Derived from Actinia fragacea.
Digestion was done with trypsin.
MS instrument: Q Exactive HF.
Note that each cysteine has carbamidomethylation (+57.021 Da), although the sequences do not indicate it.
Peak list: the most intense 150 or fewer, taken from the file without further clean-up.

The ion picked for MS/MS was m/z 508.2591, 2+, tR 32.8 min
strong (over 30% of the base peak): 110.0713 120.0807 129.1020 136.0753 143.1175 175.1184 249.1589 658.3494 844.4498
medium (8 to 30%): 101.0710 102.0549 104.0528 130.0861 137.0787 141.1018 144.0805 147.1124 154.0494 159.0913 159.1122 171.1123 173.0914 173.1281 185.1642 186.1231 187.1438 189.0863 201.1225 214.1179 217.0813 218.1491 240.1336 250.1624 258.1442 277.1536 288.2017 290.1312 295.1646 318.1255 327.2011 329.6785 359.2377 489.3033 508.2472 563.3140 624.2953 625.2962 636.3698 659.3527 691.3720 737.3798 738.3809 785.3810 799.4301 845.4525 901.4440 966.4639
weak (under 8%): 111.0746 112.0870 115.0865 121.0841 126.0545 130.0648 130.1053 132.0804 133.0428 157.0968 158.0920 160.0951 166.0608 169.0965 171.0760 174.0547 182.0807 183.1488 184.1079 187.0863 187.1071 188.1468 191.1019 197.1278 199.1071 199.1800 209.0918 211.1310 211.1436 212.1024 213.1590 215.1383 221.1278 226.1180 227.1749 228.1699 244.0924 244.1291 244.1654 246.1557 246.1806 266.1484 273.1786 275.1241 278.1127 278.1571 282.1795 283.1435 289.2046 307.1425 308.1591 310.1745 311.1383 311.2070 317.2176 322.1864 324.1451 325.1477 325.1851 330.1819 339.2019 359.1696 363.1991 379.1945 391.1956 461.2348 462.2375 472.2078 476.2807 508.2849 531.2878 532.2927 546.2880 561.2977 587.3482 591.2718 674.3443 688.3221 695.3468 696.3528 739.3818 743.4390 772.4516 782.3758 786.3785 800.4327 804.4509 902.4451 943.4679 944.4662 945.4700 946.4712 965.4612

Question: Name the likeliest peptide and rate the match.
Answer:
  SEYFTAAVK	very strong

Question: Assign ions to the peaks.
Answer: immonium Y = 136.0753 | y1-H2O = 129.1020 | immonium F = 120.0807 | a2 = 189.0863 | y1 = 147.1124 | immonium Y M+1 = 137.0787 | y7 = 799.4301 | b2 = 217.0813 | y6 = 636.3698 | immonium E = 102.0549 | y1-NH3 = 130.0861 | y5 = 489.3033 | y2 = 246.1806 | internal-TAA-H2O = 226.1180 | y3 = 317.2176 | internal-TAA = 244.1291 | internal-FTAA = 391.1956 | y1-H2O M+1 = 130.1053 | y7 M+1 = 800.4327 | immonium F M+1 = 121.0841 | y2-H2O = 228.1699 | y6-NH3^2+ = 310.1745

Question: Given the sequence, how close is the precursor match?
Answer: Calculated m/z 508.2584 implies an error of +1.4 ppm.

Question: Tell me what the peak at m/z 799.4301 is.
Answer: Ion: y7. m/z: 799.4301. Corresponds to the last 7 residues (YFTAAVK), charge 1+.